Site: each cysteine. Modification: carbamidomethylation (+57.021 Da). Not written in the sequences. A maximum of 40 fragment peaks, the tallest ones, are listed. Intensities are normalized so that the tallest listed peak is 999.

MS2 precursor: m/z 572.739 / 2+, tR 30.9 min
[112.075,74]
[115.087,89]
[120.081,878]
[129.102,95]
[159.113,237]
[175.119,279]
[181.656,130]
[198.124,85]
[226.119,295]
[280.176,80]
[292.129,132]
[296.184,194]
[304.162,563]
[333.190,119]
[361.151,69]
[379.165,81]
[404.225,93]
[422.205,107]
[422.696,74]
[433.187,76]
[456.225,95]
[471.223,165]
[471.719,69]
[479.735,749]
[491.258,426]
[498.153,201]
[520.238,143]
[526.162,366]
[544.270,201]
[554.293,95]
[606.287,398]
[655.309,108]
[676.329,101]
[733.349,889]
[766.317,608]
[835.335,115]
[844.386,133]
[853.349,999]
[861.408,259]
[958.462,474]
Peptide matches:
#1 SGFSCDSASAR | 0.99
Modified residues: only the fixed ones | Molecular formula: C44H69N15O19S | Matched intensity: 41% | Backbone bonds with an ion: 7 of 10 | Organism: Mycobacterium tuberculosis | Precursor neutral mass: 1143.463 Da | Order not shown by the fragments: S1-F3, S9-A10
Peak annotations: 120.08 imm F; 175.12 y(1); 292.13 b(3); 333.19 y(3); 361.15 b(4)-H2O; 379.17 b(4); 404.23 y(4); 491.26 y(5); 606.29 y(6); 766.32 y(7); 835.34 y(8)-H2O; 853.35 y(8)

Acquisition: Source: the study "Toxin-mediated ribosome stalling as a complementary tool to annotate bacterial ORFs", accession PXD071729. Sampled organism(s): Mycobacterium tuberculosis H37Rv. Digestion of the proteins employed trypsin. Spectra were acquired on Orbitrap Eclipse.